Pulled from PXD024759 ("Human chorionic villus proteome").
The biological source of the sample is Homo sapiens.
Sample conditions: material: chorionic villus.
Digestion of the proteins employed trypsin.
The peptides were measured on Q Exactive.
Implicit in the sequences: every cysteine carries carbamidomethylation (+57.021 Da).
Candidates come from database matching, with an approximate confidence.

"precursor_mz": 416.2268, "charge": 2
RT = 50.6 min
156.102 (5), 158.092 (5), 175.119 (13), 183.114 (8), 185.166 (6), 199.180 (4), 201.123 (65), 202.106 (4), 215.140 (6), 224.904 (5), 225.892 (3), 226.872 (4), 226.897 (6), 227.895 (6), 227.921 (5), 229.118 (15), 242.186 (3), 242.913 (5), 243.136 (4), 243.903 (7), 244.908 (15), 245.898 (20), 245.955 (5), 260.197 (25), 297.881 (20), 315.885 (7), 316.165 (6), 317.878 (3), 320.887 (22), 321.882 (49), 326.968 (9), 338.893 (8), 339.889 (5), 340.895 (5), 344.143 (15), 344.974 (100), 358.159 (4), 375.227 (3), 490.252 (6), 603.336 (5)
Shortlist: {"DLIDDLK": "weak, 50%", "DLLDDLK": "weak, 50%"}
Mass alone cannot separate the I and L versions.
Neutral mass: 830.439 Da
Fragment matches for the first candidate:
201.123 a2
229.118 b2
242.186 y2-18
260.197 y2
344.143 int. IDD
375.227 y3
490.252 y4
603.336 y5